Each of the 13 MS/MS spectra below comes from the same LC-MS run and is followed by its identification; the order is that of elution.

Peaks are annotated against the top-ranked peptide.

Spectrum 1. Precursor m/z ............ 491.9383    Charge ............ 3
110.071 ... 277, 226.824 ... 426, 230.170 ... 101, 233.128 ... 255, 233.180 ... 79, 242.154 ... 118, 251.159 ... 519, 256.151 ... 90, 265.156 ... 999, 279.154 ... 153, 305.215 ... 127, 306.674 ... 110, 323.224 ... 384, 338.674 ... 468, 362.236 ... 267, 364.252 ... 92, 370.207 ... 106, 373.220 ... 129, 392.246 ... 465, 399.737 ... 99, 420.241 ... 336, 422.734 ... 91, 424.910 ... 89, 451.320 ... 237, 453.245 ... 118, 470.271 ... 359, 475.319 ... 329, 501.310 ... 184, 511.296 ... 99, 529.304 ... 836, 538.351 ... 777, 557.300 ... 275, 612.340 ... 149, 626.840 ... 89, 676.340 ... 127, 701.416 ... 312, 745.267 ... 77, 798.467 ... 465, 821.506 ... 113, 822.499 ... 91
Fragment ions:
110.071  imm H
256.151  b2-18^2
265.156  b2^2
305.215  whole tag
338.674  b3^2
364.252  a1
392.246  b1
399.737  y4^2
451.320  y1
501.310  a2
511.296  b2-18
529.304  b2
538.351  y2
612.340  b3-64
676.340  b3
701.416  y3
798.467  y4
Top candidate: (tmtpro)-SHM(ox)PYSK(tmtpro)
How sure: 99%
PTMs: a TMTpro tag on the N-terminus, oxidation on M3 and a TMTpro tag on K7; Theoretical neutral mass: 1472.7943 Da; Error: -0.8 ppm; Share of listed intensity explained: 56%; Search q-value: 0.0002; Measured neutral mass: 1472.793 Da

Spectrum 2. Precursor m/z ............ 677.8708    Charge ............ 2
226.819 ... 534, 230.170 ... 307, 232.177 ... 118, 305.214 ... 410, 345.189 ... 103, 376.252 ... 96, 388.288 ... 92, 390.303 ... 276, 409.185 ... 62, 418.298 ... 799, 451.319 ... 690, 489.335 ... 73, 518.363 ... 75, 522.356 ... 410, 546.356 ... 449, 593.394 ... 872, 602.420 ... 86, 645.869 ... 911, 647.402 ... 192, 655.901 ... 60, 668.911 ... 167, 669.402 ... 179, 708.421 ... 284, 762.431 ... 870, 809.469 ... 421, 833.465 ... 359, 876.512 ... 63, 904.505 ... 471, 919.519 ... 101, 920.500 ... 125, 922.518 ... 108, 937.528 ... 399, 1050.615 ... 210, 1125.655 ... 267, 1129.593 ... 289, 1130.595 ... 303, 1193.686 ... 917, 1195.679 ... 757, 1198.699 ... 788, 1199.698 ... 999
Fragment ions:
305.214  whole tag
345.189  y3-64
376.252  b1
409.185  y3
489.335  b2
602.420  b3
645.869  precursor-64^2
Top candidate: (tmtpro)-ALITQDM(ox)SR
How sure: 90%
PTMs: a TMTpro tag on the N-terminus and oxidation on M7; Theoretical neutral mass: 1353.7247 Da; Error: +1.7 ppm; Share of listed intensity explained: 12%; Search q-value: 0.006; Measured neutral mass: 1353.727 Da
Likely interfering peptide: (tmtpro)-LQTDAAK(tmtpro) (2+), giving y1 451.319, y2 522.356, b2 546.356, y3 593.394, b3 647.402, y4 708.421, b4 762.431, y5 809.469, b5 833.465, b6 904.505, y6 937.528

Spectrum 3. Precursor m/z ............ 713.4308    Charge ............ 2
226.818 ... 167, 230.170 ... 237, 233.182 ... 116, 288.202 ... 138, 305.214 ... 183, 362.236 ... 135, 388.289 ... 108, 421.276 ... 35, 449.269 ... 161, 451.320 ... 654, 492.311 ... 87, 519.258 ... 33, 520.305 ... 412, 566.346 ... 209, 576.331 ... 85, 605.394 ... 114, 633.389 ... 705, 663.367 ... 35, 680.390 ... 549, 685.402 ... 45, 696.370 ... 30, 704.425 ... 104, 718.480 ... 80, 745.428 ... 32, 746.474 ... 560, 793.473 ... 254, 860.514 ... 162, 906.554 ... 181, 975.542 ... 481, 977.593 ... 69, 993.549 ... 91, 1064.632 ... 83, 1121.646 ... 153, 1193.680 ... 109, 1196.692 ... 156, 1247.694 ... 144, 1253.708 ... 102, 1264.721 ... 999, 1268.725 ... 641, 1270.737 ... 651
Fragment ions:
305.214  whole tag
362.236  b1
421.276  a2
449.269  b2
451.320  y1
492.311  a3
520.305  b3
566.346  y2
605.394  a4
633.389  b4
663.367  y3-17
680.390  y3
704.425  precursor-18^2
718.480  a5
746.474  b5
793.473  y4
860.514  b6
906.554  y5
975.542  b7
977.593  y6
1064.632  y7
Top candidate: (tmtpro)-GSALINDK(tmtpro)
How sure: 99%
PTMs: a TMTpro tag on the N-terminus and a TMTpro tag on K8; Theoretical neutral mass: 1424.8484 Da; Error: -1.0 ppm; Share of listed intensity explained: 57%; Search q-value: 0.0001; Measured neutral mass: 1424.847 Da

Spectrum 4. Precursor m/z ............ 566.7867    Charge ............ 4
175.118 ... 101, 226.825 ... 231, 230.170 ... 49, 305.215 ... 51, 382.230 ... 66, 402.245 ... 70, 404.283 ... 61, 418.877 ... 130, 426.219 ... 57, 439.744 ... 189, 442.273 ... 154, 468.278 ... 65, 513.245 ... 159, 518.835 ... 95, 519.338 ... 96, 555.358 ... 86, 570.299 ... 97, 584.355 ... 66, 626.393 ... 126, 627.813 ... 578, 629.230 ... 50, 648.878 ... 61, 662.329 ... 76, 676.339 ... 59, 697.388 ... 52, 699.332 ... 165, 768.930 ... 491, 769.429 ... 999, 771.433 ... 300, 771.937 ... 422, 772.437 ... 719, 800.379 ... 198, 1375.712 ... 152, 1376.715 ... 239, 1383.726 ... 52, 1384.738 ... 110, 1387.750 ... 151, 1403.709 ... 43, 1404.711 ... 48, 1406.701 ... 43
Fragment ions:
175.118  y1
305.215  whole tag
382.230  b4^2
418.877  b8^3
426.219  y3
439.744  b5^2
442.273  b1
555.358  b2
570.299  b7^2
626.393  b3
627.813  b8^2
676.339  b9^2
699.332  y5
800.379  y6
Top candidate: (tmtpro)-HIAHDFNDPLTWSHNR
How sure: 99%
PTMs: a TMTpro tag on the N-terminus; Theoretical neutral mass: 2263.1207 Da; Error: -1.3 ppm; Share of listed intensity explained: 30%; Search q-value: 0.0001; Measured neutral mass: 2263.118 Da

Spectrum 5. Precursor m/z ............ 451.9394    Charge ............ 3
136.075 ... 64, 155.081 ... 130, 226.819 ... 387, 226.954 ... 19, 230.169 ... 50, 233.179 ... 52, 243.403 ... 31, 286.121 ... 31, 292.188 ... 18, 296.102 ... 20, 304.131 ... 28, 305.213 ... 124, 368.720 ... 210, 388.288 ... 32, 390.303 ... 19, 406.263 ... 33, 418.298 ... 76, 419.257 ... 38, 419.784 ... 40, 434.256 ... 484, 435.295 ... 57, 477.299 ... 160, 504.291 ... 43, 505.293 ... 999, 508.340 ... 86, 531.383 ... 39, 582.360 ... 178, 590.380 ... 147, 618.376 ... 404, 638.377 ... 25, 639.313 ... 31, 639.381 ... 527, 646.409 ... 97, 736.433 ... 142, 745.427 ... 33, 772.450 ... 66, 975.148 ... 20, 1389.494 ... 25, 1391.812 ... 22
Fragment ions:
155.081  int. PG
286.121  int. PGM
305.213  whole tag
368.720  y4^2
406.263  a1
434.256  b1
477.299  a2
505.293  b2
582.360  y2
590.380  a3
618.376  b3
639.381  y3
736.433  y4
772.450  b5
Top candidate: (tmtpro)-EAIPGMK(tmtpro)
How sure: 98%
PTMs: a TMTpro tag on the N-terminus and a TMTpro tag on K7; Theoretical neutral mass: 1352.7983 Da; Error: -1.4 ppm; Share of listed intensity explained: 73%; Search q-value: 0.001; Measured neutral mass: 1352.796 Da

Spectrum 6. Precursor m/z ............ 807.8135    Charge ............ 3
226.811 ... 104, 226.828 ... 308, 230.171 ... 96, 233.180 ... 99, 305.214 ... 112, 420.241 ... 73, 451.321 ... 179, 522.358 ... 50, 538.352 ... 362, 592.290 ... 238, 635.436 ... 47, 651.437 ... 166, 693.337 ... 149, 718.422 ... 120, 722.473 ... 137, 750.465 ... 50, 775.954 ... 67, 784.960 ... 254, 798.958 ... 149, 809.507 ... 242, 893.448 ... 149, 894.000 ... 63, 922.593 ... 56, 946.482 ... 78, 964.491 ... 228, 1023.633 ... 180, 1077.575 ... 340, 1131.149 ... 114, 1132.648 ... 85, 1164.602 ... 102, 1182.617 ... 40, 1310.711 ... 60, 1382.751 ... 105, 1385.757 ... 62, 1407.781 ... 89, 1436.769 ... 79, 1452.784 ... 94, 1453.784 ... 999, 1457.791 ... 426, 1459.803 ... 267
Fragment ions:
305.214  whole tag
451.321  y1
522.358  y2
635.436  y3
718.422  b8^2
750.465  y4
894.000  b11^2
Top candidate: (tmtpro)-QLGK(tmtpro)DVADVHDIAK(tmtpro)
How sure: 90%
PTMs: a TMTpro tag on the N-terminus, a TMTpro tag on K4 and a TMTpro tag on K14; Theoretical neutral mass: 2420.4209 Da; Error: -0.9 ppm; Share of listed intensity explained: 9%; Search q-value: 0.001; Measured neutral mass: 2420.419 Da

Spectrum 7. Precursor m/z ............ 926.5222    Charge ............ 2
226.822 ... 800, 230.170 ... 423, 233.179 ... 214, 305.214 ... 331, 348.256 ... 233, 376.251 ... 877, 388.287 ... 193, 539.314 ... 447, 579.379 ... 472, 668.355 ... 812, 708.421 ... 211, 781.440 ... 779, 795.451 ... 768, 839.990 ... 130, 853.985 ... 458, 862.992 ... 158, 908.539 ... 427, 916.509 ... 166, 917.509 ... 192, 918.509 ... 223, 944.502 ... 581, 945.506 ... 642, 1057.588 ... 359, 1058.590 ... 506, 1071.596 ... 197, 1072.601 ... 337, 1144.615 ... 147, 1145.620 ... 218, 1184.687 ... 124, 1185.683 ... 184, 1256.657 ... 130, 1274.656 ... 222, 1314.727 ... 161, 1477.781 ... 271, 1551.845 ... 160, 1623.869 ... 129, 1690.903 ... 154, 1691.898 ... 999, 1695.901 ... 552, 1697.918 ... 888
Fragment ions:
305.214  whole tag
348.256  a1
376.251  b1
539.314  b2
579.379  y2
668.355  b3
708.421  y3
781.440  b4
795.451  y4
908.539  y5
916.509  a5
917.509  precursor-18^2
944.502  b5
945.506  b5 13C
1057.588  b6
1071.596  y6
1144.615  b7
1184.687  y7
Top candidate: (tmtpro)-AYELYLSEK(tmtpro)Q
How sure: 99%
PTMs: a TMTpro tag on the N-terminus and a TMTpro tag on K9; Theoretical neutral mass: 1851.0275 Da; Error: +1.3 ppm; Share of listed intensity explained: 51%; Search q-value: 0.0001; Measured neutral mass: 1851.030 Da

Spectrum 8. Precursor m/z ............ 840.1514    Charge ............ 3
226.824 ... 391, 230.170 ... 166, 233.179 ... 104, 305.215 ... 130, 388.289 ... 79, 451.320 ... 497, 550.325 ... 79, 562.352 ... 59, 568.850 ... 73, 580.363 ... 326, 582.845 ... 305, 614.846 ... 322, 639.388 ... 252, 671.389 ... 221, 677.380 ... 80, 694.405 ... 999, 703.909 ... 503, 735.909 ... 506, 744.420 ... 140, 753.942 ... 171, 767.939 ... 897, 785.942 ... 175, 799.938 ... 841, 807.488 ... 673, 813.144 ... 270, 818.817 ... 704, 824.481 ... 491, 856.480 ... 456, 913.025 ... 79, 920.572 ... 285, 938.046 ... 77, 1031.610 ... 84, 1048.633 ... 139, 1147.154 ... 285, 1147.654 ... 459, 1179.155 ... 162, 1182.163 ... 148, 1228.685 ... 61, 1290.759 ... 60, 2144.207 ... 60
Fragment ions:
305.215  whole tag
451.320  y1
550.325  b4^2
562.352  y2-18
580.363  y2
614.846  b5^2
671.389  b6^2
677.380  y3-17
694.405  y3
735.909  b7^2
799.938  b8^2
807.488  y4
818.817  precursor-64^3
856.480  b9^2
913.025  b10^2
920.572  y5
1031.610  y6-17
1048.633  y6
1228.685  b5
1290.759  y8
Top candidate: (tmtpro)-M(ox)K(tmtpro)NTELEQLINEK(tmtpro)
How sure: 99%
PTMs: a TMTpro tag on the N-terminus, oxidation on M1, a TMTpro tag on K2 and a TMTpro tag on K13; Theoretical neutral mass: 2517.4294 Da; Error: +1.2 ppm; Share of listed intensity explained: 56%; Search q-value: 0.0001; Measured neutral mass: 2517.432 Da

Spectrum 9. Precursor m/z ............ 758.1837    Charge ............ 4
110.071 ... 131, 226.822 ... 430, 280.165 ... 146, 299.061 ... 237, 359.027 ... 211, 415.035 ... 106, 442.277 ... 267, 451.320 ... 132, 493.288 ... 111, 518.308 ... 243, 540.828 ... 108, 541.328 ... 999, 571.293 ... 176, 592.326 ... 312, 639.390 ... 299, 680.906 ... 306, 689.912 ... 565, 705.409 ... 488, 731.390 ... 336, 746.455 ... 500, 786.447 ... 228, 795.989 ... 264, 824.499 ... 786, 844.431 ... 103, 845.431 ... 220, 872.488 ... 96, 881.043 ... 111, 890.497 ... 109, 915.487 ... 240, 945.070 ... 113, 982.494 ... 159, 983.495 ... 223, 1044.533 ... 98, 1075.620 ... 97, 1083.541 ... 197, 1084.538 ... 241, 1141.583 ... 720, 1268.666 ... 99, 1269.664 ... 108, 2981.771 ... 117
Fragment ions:
442.277  y4
541.328  b4^2
571.293  y11^2
639.390  b6^2
680.906  b7-18^2
689.912  b7^2
746.455  b8^2
786.447  y8
795.989  b9^2
824.499  b10^2
881.043  b11^2
915.487  y9
945.070  b12^2
1044.533  y10
1141.583  y11
Top candidate: (tmtpro)-EQSK(tmtpro)PVTIVGLQPEEGSSIPGIR
How sure: 99%
PTMs: a TMTpro tag on the N-terminus and a TMTpro tag on K4; Theoretical neutral mass: 3028.7054 Da; Error: +0.1 ppm; Share of listed intensity explained: 54%; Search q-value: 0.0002; Measured neutral mass: 3028.706 Da
Likely interfering peptide: (tmtpro)-ASEIPSIAITHNPDVFPR (3+), giving y4 518.308, b3 592.326, b4 705.409, y7 844.431

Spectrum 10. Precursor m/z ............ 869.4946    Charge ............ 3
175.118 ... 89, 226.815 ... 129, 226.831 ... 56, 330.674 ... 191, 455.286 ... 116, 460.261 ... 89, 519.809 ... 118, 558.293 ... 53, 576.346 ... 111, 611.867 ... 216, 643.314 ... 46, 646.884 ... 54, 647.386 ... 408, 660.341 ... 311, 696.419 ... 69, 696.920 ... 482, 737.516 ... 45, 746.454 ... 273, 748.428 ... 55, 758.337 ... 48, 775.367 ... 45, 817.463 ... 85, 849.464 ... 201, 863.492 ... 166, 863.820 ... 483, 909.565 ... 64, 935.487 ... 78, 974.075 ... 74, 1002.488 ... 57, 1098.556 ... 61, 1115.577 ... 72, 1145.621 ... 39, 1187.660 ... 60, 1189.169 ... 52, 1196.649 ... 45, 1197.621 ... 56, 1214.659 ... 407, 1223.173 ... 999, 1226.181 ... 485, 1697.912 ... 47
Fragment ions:
175.118  y1
330.674  y5^2
455.286  b3^2
460.261  y3
519.809  b4^2
558.293  y9^2
576.346  b5^2
611.867  b6^2
643.314  y5-17
647.386  b7^2
660.341  y5
696.920  b8^2
737.516  b1
746.454  b9^2
758.337  y6-17
775.367  y6
849.464  y15^2
863.492  precursor-18^3
863.820  precursor-17^3
909.565  b3
935.487  y17^2
974.075  b13^2
1002.488  y8
1098.556  y9-17
1115.577  y9
1197.621  y10-17
1214.659  y10
1697.912  y15
Top candidate: (tmtpro)-K(tmtpro)GDEIAAVVLQVDAERER
How sure: 99%
PTMs: a TMTpro tag on the N-terminus and a TMTpro tag on K1; Theoretical neutral mass: 2605.4685 Da; Error: -2.5 ppm; Share of listed intensity explained: 67%; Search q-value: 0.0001; Measured neutral mass: 2605.462 Da

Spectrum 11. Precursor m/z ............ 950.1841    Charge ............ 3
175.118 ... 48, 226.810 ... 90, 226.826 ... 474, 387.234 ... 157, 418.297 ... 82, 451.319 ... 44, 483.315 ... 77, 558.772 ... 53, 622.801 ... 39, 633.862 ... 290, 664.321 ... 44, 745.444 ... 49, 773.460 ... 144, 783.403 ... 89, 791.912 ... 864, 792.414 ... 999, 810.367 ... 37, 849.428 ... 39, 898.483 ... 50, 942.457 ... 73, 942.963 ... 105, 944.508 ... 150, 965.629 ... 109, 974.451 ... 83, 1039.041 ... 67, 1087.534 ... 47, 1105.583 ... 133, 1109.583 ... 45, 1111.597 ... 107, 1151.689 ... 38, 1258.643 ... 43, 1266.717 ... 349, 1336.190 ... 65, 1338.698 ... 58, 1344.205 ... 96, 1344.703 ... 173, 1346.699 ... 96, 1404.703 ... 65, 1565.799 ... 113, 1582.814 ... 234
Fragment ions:
175.118  y1
387.234  y6^2
418.297  b1
483.315  b3^2
633.862  b6^2
773.460  y6
783.403  y13-17^2
791.912  y13^2
792.414  y13^2 13C
849.428  y14^2
942.457  y16^2
942.963  y16^2 13C
944.508  precursor-17^3
965.629  b3
1151.689  b5
1266.717  b6
1565.799  y13-17
1582.814  y13
Top candidate: (tmtpro)-LK(tmtpro)DGEDPGYTLYDLSERLR
How sure: 90%
PTMs: a TMTpro tag on the N-terminus and a TMTpro tag on K2; Theoretical neutral mass: 2847.5264 Da; Error: +1.4 ppm; Share of listed intensity explained: 67%; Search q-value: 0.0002; Measured neutral mass: 2847.530 Da

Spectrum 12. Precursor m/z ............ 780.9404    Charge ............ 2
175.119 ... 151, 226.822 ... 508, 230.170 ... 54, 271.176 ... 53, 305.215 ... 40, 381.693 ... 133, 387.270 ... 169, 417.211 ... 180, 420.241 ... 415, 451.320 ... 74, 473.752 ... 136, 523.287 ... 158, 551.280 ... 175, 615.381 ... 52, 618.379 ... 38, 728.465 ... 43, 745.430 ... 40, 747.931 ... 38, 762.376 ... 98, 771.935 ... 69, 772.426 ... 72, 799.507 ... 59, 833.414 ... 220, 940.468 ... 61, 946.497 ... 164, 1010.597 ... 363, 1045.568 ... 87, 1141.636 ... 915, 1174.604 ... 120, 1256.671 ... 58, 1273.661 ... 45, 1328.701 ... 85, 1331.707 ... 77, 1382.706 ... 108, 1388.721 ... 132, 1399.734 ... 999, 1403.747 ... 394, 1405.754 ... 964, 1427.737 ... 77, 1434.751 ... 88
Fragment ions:
175.119  y1
271.176  y2-17
305.215  whole tag
387.270  y3
420.241  b1
523.287  a2
551.280  b2
615.381  y5
728.465  y6
762.376  b4
771.935  precursor-18^2
772.426  precursor-17^2
799.507  y7
833.414  b5
946.497  b6
1010.597  y9
1045.568  b7
1141.636  y10
1174.604  b8
Top candidate: (tmtpro)-DMPNALVEVLR
How sure: 99%
PTMs: a TMTpro tag on the N-terminus; Theoretical neutral mass: 1559.8666 Da; Error: -0.2 ppm; Share of listed intensity explained: 44%; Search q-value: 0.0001; Measured neutral mass: 1559.866 Da

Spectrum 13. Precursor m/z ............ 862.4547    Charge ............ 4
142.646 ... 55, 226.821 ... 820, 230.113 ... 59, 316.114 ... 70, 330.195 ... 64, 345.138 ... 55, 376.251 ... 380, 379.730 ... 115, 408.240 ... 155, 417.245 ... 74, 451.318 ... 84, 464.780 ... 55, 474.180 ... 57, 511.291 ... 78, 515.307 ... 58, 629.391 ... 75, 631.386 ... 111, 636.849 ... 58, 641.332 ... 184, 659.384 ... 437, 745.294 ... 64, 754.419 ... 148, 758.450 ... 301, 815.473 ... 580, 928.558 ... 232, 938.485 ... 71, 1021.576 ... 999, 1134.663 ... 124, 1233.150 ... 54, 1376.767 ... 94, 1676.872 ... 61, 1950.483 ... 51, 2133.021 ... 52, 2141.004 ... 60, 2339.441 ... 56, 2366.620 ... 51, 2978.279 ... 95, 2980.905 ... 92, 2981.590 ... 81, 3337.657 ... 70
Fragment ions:
230.113  int. TQ
316.114  int. DEA
345.138  int. TQD
376.251  b1
417.245  y3
474.180  int. TQDE
511.291  y9^2
631.386  a3
641.332  y5
659.384  b3
754.419  y6
758.450  b4
815.473  b5
928.558  b6
938.485  y17^2
1021.576  y9
1134.663  y10
1376.767  y12
1676.872  y15
Top candidate: (tmtpro)-APWVGITQDEAVAQNADNQLPGIISHIER
How sure: 90%
PTMs: a TMTpro tag on the N-terminus; Theoretical neutral mass: 3445.7915 Da; Error: -0.5 ppm; Share of listed intensity explained: 64%; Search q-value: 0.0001; Measured neutral mass: 3445.790 Da

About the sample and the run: Enzyme used for proteolysis: trypsin. Instrument = Orbitrap Fusion Lumos.